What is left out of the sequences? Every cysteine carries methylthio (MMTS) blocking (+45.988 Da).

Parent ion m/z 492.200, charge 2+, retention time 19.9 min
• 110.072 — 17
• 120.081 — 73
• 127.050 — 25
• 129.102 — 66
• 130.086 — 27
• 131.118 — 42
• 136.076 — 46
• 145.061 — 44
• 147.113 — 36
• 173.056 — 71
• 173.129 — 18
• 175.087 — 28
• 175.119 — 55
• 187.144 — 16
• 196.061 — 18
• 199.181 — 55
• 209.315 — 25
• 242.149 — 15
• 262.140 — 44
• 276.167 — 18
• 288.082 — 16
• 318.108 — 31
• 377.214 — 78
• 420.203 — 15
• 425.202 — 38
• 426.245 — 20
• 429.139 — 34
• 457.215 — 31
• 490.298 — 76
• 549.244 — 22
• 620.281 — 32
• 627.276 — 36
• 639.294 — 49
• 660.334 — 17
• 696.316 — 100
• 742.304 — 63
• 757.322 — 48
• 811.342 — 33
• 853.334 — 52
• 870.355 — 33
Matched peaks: y1+ = 175.12, y2+ = 276.17, y3+ = 377.21, y4+ = 490.30, y5+ = 639.29, y6+ = 696.32, y7+ = 811.34, b2+ = 173.06, b3+ = 288.08, a2+ = 145.06
Putative peptide: DGDGCITTR (prob. 99%)
Elemental formula: C36H62N12O16S2
Cleavages seen: 7 of 8
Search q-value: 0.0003
Taxon: Homo sapiens
Precursor neutral mass: 982.385 Da
Order not shown by the fragments: D1-G2

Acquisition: The study's record names Caenorhabditis elegans and Homo sapiens. Sample details: strain: HEK293; material: cells; genotype: HA::AdipoR2 stable expression; extract: anti-HA immunoprecipitate; method: Q Exactive HF, HCD. Proteolysis: trypsin. Spectra were acquired by HCD fragmentation.